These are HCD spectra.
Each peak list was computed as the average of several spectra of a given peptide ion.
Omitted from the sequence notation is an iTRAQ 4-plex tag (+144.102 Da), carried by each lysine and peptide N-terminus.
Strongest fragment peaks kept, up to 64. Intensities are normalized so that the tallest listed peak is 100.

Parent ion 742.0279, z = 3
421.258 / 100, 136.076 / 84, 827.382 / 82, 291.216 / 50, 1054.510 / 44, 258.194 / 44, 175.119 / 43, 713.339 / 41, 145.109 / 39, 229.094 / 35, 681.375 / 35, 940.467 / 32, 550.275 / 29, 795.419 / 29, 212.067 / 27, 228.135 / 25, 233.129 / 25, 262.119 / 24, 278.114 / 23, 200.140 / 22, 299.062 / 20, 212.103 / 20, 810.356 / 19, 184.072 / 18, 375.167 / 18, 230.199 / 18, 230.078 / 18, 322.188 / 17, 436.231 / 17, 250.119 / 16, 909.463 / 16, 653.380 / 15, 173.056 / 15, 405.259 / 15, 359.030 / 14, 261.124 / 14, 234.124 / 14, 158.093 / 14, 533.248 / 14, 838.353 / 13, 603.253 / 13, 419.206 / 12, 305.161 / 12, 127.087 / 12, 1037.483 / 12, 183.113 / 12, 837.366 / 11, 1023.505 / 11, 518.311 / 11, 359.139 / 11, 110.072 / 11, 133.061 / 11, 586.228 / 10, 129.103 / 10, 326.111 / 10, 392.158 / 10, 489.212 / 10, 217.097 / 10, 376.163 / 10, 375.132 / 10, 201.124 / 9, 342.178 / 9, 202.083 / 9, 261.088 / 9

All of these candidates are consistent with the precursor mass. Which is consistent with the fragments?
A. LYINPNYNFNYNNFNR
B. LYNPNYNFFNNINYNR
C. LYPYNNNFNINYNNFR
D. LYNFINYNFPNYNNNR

LYPYNNNFNINYNNFR, option C. Matches (b and y ions) = 6 for A, 6 for B, 15 for C and 4 for D.

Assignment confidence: 99%
Peak assignments: immonium Y = 136.076; whole tag = 145.109; y1-NH3 = 158.093; y1 = 175.119; internal NI-CO = 200.140; internal NI = 228.135; internal NN = 229.094; a1 = 230.199; internal YP-CO = 233.129; internal NF-CO = 234.124; internal YN-CO = 250.119; b1 = 258.194; internal YP = 261.124; internal NF = 262.119; internal YN = 278.114; y2-NH3 = 305.161; y2 = 322.188; internal NIN = 342.178; internal PYN = 375.167; internal NNF = 376.163; internal YNN = 392.158; y3-NH3 = 419.206; b2 = 421.258; y3 = 436.231; internal PYNN = 489.212; b3 = 518.311; y4-NH3 = 533.248; y4 = 550.275; internal PYNNN = 603.253; a4 = 653.380; b4 = 681.375; y5 = 713.339; b5 = 795.419; y6-NH3 = 810.356; y6 = 827.382; b6 = 909.463; y7 = 940.467; b7 = 1023.505; y8-NH3 = 1037.483; y8 = 1054.510